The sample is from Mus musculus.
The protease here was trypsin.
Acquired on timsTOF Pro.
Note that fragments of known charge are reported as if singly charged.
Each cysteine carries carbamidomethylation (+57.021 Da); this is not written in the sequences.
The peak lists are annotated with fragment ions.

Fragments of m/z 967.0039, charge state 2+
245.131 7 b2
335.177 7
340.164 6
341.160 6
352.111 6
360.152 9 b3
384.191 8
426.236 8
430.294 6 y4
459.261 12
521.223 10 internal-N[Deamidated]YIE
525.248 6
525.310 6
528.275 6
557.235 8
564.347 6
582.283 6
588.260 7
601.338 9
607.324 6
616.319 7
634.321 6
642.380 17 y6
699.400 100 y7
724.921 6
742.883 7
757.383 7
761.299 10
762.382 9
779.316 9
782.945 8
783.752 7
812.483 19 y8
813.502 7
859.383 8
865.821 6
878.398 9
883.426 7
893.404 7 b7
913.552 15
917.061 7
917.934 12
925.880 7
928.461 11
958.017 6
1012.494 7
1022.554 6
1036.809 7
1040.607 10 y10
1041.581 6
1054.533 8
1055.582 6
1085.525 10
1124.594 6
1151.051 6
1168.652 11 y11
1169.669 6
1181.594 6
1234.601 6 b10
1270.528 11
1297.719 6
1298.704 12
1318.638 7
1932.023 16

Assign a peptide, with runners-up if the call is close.
MLN[Deamidated]YIEQEVIGPDGLIK, high, 98%

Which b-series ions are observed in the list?
b2, b3, b7 and b10.

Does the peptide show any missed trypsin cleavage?
None were missed.

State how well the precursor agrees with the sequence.
Compared with the calculated m/z (967.0030), the error amounts to +0.9 ppm.

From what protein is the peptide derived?
Ropporin-1 (Ropn1, Q9ESG2), residues 183 to 199.